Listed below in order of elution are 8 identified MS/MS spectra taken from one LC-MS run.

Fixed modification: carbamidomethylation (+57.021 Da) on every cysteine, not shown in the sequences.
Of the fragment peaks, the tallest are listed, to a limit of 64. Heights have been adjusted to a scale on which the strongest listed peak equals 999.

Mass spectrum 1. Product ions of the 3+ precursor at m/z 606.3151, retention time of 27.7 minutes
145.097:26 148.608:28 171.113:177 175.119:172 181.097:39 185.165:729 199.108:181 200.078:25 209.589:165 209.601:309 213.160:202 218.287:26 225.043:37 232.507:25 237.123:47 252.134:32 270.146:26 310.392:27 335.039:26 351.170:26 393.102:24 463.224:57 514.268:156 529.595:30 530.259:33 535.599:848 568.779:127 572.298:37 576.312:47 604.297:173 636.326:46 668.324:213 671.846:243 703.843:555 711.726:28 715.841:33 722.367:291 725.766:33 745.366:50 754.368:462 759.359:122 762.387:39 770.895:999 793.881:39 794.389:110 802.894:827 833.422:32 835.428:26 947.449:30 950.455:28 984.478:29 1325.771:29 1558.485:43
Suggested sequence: VIPTAQATNLTM[+15.9949]NRDR [90%]
Ion assignments:
ion	m/z
int(PT-CO)	171.113
y1	175.119
int(PT-H2O)	181.097
a2	185.165
int(PT)	199.108
b2	213.160
int(PTA-H2O)	252.134
int(PTA)	270.146
y14^3	535.599
y9^2	568.779
y10-CH4SO^2	572.298
y10^2	604.297
y11-CH4SO^2	636.326
y11^2	668.324
y12-CH4SO^2	671.846
y12^2	703.843
y13-CH4SO^2	722.367
y13-H2O^2	745.366
y13^2	754.368
y14-CH4SO^2	770.895
y14-NH3^2	794.389
y14^2	802.894

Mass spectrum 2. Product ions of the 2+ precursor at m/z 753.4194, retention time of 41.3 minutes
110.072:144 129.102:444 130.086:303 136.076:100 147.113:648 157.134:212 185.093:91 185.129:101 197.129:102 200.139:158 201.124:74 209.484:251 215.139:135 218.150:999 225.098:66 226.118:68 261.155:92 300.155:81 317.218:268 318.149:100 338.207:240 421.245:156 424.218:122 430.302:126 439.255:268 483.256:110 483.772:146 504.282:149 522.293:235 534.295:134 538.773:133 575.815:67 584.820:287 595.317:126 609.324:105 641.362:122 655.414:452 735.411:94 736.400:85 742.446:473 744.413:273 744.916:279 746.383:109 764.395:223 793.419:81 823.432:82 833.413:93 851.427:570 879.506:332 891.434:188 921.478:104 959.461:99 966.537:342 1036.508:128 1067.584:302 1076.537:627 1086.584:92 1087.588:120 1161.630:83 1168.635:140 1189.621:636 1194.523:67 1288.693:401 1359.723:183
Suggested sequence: [-17.0265]-QLLTTSHSPQLVAK [99%]
Ion assignments:
ion	m/z
H immonium	110.072
y1-H2O	129.102
y1-NH3	130.086
y1	147.113
int(SP)	185.093
a2	197.129
y2-H2O	200.139
y2-NH3	201.124
int(LT)	215.139
y2	218.150
int(SH)	225.098
int(PQ)	226.118
y3	317.218
b3	338.207
b4-H2O	421.245
y4	430.302
b4	439.255
y9^2	483.772
b5-H2O	522.293
y10^2	534.295
b10^2	538.773
y11-H2O^2	575.815
y11^2	584.820
b11^2	595.317
b6-H2O	609.324
y12^2	641.362
y6	655.414
a7	736.400
y7	742.446
p-H2O^2	744.413
p-H2O^2 13C	744.916
b7-H2O	746.383
b7	764.395
a8	823.432
b8-H2O	833.413
b8	851.427
y8	879.506
y9	966.537
y10	1067.584
b10	1076.537
a11	1161.630
y11	1168.635
b11	1189.621
b12	1288.693
b13	1359.723

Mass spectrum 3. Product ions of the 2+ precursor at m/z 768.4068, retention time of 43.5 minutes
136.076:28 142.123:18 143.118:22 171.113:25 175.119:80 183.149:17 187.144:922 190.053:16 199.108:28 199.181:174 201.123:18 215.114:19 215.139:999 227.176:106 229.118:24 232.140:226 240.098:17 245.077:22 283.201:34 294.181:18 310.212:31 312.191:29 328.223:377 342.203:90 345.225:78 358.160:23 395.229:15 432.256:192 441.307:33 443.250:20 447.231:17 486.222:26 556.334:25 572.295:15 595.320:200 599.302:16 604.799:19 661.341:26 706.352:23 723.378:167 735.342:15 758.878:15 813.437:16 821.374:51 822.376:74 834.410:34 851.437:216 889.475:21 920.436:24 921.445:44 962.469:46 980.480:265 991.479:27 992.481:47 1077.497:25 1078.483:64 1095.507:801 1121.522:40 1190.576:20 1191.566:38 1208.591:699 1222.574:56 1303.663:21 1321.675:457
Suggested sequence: TIILDEQQYSIGR [99%]
Ion assignments:
ion	m/z
Y immonium	136.076
int(IG-CO)	143.118
int(IG)	171.113
y1	175.119
a2	187.144
int(II-CO)	199.181
int(SI)	201.123
y2-NH3	215.114
b2	215.139
int(II)	227.176
int(LD)	229.118
y2	232.140
int(DE)	245.077
b3-H2O	310.212
b3	328.223
int(ILD)	342.203
y3	345.225
int(LDE)	358.160
y4	432.256
b4	441.307
int(LDEQ)	486.222
b5	556.334
y5	595.320
y10^2	604.799
y11^2	661.341
y6-NH3	706.352
y6	723.378
b7	813.437
y7-NH3	834.410
y7	851.437
y8-H2O	962.469
y8	980.480
y9-H2O	1077.497
y9-NH3	1078.483
y9	1095.507
y10-H2O	1190.576
y10	1208.591
y11-H2O	1303.663
y11	1321.675

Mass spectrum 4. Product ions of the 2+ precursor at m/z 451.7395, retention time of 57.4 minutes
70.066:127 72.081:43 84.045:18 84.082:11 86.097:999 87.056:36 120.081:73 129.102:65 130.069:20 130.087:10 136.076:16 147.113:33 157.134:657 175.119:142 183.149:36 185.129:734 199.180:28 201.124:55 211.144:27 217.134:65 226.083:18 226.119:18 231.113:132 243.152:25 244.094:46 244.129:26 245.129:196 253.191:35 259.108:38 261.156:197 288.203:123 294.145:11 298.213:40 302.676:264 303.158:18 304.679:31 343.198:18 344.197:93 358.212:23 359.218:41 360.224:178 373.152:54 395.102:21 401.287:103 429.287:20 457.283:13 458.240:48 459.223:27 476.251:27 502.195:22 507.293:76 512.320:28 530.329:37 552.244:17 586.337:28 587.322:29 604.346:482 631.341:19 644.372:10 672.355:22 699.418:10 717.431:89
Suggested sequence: [-17.0265]-QFNELLR [99%]
Ion assignments:
ion	m/z
a1	84.045
L/I immonium	86.097
N immonium	87.056
F immonium	120.081
y1	175.119
a2	231.113
b2	259.108
y2	288.203
b3	373.152
y3	401.287
b4	502.195
y4-H2O	512.320
y4	530.329
y5	644.372

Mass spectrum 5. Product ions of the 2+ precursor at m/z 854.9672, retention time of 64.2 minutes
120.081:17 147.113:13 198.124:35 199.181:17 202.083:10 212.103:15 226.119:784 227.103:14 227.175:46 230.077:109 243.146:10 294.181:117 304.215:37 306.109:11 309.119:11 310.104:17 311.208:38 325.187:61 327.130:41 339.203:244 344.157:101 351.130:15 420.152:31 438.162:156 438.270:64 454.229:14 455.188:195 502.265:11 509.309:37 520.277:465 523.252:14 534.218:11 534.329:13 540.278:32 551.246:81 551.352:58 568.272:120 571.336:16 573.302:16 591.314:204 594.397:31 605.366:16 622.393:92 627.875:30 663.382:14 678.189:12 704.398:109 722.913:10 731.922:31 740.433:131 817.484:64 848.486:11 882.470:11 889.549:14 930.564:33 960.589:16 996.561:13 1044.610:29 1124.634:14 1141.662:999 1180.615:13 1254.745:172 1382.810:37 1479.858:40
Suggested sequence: DNPQLPNLLLAPEFK [99%]
Ion assignments:
ion	m/z
F immonium	120.081
y1	147.113
int(PQ-CO)	198.124
int(LL-CO)	199.181
a2	202.083
int(NP)	212.103
int(PQ)	226.119
int(PE)	227.103
int(LL)	227.175
b2	230.077
y2	294.181
b3-H2O	309.119
b3-NH3	310.104
int(LPN)	325.187
b3	327.130
int(PQL)	339.203
b4-NH3	438.162
int(LPNL)	438.270
b4	455.188
y4-H2O	502.265
y4	520.277
a5	540.278
b5-NH3	551.246
int(PNLLL)	551.352
b5	568.272
y10^2	571.336
y5-H2O	573.302
y5	591.314
int(PNLLLA)	622.393
y11^2	627.875
int(PQLPNL)	663.382
y6	704.398
y13-NH3^2	731.922
y13^2	740.433
y7	817.484
y8	930.564
y9	1044.610
y10-NH3	1124.634
y10	1141.662
y11	1254.745
y12	1382.810
y13	1479.858

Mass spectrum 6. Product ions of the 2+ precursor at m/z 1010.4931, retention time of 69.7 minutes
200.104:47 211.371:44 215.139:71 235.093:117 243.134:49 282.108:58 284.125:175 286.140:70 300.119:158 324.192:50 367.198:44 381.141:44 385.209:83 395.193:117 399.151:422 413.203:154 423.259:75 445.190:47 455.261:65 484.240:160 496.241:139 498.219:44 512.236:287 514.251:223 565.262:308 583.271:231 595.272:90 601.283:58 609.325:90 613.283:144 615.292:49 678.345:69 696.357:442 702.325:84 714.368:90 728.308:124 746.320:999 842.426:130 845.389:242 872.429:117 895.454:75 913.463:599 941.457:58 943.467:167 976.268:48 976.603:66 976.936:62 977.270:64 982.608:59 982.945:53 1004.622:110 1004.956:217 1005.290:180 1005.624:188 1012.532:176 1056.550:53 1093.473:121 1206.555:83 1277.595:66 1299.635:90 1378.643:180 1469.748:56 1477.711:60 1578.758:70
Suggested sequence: ELAQTVTAIADELMEEEK [90%]
Ion assignments:
ion	m/z
a2	215.139
b2	243.134
y10-NH3^2	595.272
y9	1093.473
y10	1206.555
y11	1277.595
y12	1378.643
y13	1477.711
y14	1578.758

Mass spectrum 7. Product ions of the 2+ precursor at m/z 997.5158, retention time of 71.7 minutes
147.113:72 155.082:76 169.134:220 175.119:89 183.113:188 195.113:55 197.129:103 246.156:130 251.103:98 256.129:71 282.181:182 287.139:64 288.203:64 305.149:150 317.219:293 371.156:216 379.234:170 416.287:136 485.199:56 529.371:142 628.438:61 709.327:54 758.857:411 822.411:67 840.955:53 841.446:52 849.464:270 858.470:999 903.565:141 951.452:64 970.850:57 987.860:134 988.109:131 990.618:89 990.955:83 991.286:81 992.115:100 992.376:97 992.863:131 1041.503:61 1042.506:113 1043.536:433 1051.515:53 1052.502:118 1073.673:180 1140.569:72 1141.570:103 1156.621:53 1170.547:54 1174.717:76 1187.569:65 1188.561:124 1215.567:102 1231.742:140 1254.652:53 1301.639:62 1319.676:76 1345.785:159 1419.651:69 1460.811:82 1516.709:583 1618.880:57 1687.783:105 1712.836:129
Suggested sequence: DYPGTDNGTGLFQVLVGLK [99%]
Ion assignments:
ion	m/z
y1	147.113
a2	251.103
int(PGT)	256.129
y3	317.219
int(PGTD)	371.156
y4	416.287
int(PGTDN)	485.199
y5	529.371
y6	628.438
y17-H2O^2	849.464
y17^2	858.470
y8	903.565
y10	1073.673
y11	1174.717
y12	1231.742
y13	1345.785
y14	1460.811
y16	1618.880

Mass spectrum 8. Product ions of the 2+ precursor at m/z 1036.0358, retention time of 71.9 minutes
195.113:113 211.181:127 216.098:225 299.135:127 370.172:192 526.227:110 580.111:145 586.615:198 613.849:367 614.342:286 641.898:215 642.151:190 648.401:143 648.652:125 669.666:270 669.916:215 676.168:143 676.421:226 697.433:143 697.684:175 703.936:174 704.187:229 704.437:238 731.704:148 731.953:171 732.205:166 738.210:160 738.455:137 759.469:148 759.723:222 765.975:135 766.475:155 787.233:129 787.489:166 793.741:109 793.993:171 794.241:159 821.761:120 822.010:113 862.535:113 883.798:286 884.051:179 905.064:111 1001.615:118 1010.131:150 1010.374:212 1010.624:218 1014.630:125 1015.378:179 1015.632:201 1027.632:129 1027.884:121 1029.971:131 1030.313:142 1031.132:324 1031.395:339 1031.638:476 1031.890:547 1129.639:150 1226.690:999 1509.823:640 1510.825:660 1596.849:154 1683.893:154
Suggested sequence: NTTASSPWPPFLQQLLDR [90%]
Ion assignments:
ion	m/z
b2	216.098
b3-H2O	299.135
b4-H2O	370.172
y10^2	613.849
y9	1129.639
y10	1226.690
y12	1509.823
y12 13C	1510.825
y13	1596.849
y14	1683.893

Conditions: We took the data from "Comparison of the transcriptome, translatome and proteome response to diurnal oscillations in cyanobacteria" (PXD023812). Material from Synechocystis sp. PCC 6803 substr. GT-I was analysed. Sample details: strain: PCC 6803 substrain GT-I; material: cells; medium: BG-11; setting: turbidostat photobioreactor, artificial day-night light regime, 7% CO2. The proteins had been digested by trypsin. The peptide ions were fragmented by HCD; the mass spectrometer was Q Exactive HF.